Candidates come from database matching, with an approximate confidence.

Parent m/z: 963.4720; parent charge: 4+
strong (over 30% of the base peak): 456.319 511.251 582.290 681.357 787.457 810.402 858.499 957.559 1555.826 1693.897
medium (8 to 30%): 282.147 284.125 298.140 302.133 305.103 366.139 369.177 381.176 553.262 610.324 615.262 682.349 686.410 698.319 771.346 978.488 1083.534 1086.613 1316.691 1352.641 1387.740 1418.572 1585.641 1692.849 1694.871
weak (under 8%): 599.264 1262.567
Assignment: APEAAAAVEPATEATAEGPTTEETPAATEEVATTEPIVK, probability 0.90
Chemical formula: C164H264N40O66
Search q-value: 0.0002
Precursor neutral mass: 3849.859 Da
Stretches of unproven order: A1-E3, P10-A11, T12-T24, P25-A26, T28-E29, T34-E35, P36-K39
Peak identities: 284.125 int EGP | 298.140 b3 | 302.133 int ATE | 369.177 b4 | 456.319 y4 | 511.251 b6 | 582.290 b7 | 599.264 int PAATEE | 681.357 b8 | 686.410 y6 | 787.457 y7 | 810.402 b9 | 858.499 y8 | 957.559 y9 | 978.488 b11 | 1086.613 y10 | 1316.691 y12 | 1387.740 y13 | 1555.826 y15

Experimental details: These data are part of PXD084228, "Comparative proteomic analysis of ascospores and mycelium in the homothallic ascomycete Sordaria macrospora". Source organism: Sordaria macrospora. Enzyme: trypsin. Precursors were fragmented using HCD; instrument: Q Exactive HF.